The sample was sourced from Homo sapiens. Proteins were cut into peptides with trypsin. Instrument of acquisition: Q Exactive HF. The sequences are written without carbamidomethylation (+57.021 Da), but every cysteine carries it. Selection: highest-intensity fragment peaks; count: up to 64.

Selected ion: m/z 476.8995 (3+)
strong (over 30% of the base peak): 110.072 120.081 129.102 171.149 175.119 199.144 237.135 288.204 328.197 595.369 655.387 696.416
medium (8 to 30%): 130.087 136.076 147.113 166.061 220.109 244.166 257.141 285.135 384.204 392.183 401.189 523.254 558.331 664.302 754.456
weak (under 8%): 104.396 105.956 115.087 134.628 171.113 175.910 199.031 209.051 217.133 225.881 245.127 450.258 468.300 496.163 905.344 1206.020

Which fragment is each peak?
175.119 y1; 288.204 y2; 401.189 y6++; 523.254 y8++; 237.135 b2; 384.204 b3; 392.183 y6-H2O++; 110.072 imm H; 120.081 imm F

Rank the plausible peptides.
VHFPFHTCDLR
Est. probability: 99%